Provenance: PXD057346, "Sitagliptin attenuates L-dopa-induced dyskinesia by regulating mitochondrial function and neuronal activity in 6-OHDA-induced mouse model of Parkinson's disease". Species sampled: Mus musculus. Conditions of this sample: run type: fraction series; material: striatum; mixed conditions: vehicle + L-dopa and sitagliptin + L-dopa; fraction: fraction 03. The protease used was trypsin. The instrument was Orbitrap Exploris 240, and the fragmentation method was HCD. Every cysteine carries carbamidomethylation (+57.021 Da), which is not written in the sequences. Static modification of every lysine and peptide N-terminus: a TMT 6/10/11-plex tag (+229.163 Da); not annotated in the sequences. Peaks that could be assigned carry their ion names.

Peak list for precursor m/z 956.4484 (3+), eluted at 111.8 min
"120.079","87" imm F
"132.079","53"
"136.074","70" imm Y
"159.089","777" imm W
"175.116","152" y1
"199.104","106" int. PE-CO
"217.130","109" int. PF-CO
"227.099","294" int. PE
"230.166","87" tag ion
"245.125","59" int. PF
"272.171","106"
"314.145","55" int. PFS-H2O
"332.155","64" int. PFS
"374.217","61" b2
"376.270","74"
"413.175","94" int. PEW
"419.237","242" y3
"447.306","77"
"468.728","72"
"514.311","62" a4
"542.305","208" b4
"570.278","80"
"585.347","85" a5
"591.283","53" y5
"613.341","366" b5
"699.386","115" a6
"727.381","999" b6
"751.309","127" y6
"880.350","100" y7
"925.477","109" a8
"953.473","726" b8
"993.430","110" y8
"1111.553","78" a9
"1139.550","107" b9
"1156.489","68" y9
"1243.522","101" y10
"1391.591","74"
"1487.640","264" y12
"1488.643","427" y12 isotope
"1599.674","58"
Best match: SGPAANPEWIQPFSYLECGDLMR
How sure: secure, 99%
Mods: only the fixed ones
Molecular formula: C125[13C]4H192N31[15N]O38S2
Calculated monoisotopic mass: 2866.3621 Da
Precursor error: -13.5 ppm
Intensity explained: 91%
Bond coverage: 15 of 22
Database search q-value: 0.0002
Source protein: L-fucose kinase (Fcsk, Q7TMC8)
Taxon: Mus musculus